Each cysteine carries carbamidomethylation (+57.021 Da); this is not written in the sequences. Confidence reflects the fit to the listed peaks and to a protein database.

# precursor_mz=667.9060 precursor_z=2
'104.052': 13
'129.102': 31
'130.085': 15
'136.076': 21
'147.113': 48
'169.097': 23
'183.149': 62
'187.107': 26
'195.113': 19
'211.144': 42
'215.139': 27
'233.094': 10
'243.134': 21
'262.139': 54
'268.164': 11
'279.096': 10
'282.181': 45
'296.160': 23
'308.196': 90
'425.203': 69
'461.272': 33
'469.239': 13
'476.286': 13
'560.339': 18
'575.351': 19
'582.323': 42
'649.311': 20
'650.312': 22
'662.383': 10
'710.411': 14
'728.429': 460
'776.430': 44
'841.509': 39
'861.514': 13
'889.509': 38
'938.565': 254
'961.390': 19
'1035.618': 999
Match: VSLPPIPAVSNIK (prob. 99%)
Chemical formula: C62H107N15O17
Calculated monoisotopic mass: 1333.7969 Da
Mass error: +0.4 ppm
Explained intensity: 84%
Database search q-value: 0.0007
Neutral mass: 1333.797 Da
Stretches of unproven order: V1-S2, P7-A8, S10-I12
Peaks accounted for: {"129.10": "y1-H2O", "130.09": "y1-NH3", "147.11": "y1", "169.10": "b2-H2O", "183.15": "internal-LP-CO", "187.11": "b2", "195.11": "internal-PP", "211.14": "internal-LP", "268.16": "internal-PAV", "282.18": "b3-H2O", "308.20": "internal-LPP", "461.27": "y4", "469.24": "internal-PAVSN", "476.29": "b5-H2O", "560.34": "y5", "575.35": "internal-PPIPAV", "582.32": "internal-PAVSNI", "728.43": "y7", "841.51": "y8", "938.57": "y9", "1035.62": "y10"}

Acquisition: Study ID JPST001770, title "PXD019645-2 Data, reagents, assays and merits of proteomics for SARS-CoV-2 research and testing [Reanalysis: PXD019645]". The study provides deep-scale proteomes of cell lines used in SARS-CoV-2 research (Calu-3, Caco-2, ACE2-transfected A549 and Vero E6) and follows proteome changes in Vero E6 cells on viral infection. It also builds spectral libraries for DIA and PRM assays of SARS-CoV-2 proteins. enzyme=trypsin. Acquired on Orbitrap Fusion Lumos.